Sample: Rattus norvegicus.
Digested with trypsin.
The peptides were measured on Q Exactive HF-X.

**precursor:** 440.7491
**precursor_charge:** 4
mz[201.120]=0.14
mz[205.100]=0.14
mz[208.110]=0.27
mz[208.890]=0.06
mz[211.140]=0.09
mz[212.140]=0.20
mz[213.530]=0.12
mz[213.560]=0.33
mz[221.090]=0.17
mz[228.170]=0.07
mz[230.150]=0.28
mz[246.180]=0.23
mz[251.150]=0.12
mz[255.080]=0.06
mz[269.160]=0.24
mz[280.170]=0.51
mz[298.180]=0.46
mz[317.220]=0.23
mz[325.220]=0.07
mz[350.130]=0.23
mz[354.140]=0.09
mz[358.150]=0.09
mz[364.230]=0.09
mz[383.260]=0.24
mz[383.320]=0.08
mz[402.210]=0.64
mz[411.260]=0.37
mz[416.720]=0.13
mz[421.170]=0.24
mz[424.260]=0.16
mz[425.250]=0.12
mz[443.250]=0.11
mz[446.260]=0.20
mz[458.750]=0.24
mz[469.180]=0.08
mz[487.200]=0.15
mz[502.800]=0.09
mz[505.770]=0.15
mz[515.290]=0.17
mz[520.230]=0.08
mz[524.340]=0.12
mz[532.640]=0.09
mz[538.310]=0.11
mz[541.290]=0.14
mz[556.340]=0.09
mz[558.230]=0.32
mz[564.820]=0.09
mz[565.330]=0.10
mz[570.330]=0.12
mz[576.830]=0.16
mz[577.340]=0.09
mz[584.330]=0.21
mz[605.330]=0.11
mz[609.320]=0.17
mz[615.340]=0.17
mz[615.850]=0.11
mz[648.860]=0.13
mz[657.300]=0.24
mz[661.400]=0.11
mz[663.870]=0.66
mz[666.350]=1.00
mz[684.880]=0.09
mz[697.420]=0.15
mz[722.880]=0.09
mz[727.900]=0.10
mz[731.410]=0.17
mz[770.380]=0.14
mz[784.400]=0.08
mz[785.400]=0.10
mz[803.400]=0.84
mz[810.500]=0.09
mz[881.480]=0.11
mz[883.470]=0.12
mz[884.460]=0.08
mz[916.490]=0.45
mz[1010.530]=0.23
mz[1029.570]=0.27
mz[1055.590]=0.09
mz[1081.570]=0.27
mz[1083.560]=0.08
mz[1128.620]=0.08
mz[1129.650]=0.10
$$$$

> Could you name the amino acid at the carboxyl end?
K, that is, lysine.

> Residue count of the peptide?
Its length is 16 residues.

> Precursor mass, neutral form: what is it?
1758.967 Da [(m/z − 1.00728) × 4].

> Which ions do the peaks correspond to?
ion	m/z
y2 +VK	246.18
y3 +A	317.22
y4 +E	446.26
y5 +Y	609.32
y6 +G	666.35
y7 +H	803.40
y7²⁺	402.21
y8 +L	916.49
y8²⁺	458.75
y9 +I	1029.57
y9²⁺	515.29
y10 +V	1128.62
y10²⁺	564.82
y11²⁺ +T	615.34
y12²⁺ +P	663.87
y15³⁺ +GTK	538.31
b2 +FG	205.10
b7	731.41
y2-H2O	228.17
y7-H2O	785.40
b12-H2O²⁺	648.86
HGY internal	358.15
PTVI internal	411.26
GYEA internal	421.17
PTVIL internal	524.34
PTVILH internal	661.40

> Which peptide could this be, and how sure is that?
FGTKPTVILHGYEAVK [0.99]

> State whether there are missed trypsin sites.
There are none.